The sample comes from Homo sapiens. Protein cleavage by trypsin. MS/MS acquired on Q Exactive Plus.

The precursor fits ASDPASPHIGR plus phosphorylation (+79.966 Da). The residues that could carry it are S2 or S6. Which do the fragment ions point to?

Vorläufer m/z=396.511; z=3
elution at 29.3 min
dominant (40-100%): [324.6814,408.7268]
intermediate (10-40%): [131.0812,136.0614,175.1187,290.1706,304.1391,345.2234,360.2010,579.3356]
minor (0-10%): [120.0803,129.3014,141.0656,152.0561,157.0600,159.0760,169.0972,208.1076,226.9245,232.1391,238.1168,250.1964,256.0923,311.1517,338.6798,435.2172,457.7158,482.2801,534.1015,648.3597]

Modified at S6: ASDPAS(ph)PHIGR. Ion(s) b2 at 159.0760 and y8++ at 457.7158: match for S6, no match for S2.

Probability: 0.99
Labelled peaks:
- y1, 175.1187
- y2, 232.1391
- y3, 345.2234
- y4, 482.2801
- y5, 579.3356
- y5++, 290.1706
- y8++, 457.7158
- b2, 159.0760
- y6-H3PO4, 648.3597
- y6-H3PO4++, 324.6814
- y7-H3PO4++, 360.2010
- y8-H3PO4++, 408.7268
- b2-H2O, 141.0656
- b3-H2O, 256.0923
- a2, 131.0812
- internal PA, 169.0972